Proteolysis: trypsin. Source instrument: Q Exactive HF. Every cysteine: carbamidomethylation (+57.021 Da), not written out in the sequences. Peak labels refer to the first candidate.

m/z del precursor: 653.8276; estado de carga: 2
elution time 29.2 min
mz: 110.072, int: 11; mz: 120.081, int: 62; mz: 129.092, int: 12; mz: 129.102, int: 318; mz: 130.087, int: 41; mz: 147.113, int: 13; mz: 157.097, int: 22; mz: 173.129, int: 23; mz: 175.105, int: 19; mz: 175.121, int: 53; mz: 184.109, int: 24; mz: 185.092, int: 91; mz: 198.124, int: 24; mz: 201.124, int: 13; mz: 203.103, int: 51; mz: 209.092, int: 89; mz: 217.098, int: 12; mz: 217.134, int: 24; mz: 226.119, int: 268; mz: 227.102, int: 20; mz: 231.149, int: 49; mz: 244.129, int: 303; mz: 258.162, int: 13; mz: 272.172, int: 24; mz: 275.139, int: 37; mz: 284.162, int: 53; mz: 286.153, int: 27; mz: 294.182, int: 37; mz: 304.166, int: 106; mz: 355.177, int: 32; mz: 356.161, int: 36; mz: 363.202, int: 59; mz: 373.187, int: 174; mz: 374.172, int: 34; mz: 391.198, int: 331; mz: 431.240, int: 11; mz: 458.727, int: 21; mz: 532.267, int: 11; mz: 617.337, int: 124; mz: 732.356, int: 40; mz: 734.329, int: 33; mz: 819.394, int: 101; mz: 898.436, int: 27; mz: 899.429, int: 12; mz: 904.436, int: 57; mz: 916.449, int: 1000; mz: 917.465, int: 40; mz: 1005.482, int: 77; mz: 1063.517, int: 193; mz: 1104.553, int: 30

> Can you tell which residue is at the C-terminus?
R = arginine.

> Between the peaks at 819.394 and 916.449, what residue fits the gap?
The residue matching the gap of 97.055 is proline (P), residue mass 97.053.

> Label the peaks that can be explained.
175.12 = y1, 617.34 = y5, 819.39 = y7, 916.45 = y8, 458.73 = y8^2, 1063.52 = y9, 532.27 = y9^2, 244.13 = b2, 391.20 = b3, 286.15 = y2-NH3, 898.44 = y8-H2O, 899.43 = y8-NH3, 226.12 = b2-H2O, 227.10 = b2-NH3, 373.19 = b3-H2O, 374.17 = b3-NH3, 363.20 = a3, 157.10 = internal PS-CO, 185.09 = internal PS, 120.08 = immonium F

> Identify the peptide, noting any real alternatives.
DKFPSDTNVQR
Chance of being right: 99%

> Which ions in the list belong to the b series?
b2 and b3.

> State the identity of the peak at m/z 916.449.
m/z 916.449 represents y8, namely the last 8 residues (PSDTNVQR), charge 1+.